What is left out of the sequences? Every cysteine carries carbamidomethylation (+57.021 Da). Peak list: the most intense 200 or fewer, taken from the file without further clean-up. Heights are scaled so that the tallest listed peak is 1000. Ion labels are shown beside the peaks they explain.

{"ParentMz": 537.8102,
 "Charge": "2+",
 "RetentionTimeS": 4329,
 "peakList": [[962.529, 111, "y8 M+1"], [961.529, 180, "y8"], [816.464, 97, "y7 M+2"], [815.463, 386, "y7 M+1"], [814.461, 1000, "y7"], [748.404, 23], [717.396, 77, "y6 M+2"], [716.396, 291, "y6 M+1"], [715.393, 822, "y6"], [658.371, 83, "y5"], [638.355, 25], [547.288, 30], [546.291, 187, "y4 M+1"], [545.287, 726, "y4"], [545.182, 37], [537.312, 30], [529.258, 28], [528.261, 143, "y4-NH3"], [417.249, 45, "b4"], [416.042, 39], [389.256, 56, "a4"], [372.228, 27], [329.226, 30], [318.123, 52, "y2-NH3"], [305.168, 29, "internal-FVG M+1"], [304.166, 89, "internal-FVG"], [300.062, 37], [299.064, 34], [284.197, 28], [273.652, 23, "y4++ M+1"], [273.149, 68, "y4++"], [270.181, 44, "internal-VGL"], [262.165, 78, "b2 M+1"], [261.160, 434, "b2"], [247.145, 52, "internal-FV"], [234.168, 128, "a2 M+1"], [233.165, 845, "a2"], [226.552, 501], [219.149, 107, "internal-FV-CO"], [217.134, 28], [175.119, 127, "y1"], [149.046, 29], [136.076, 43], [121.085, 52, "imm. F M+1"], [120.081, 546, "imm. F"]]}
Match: IFVGLPLCR
Estimated probability: 75%
Could also be: LFVGLPLCR 25%
Mass alone cannot separate the I and L versions.
Neutral mass: 1073.606 Da

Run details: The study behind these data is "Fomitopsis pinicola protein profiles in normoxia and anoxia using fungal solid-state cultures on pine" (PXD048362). Source organism: Fomitopsis pinicola. Proteolysis was carried out with trypsin. Instrument used: Orbitrap Exploris 480.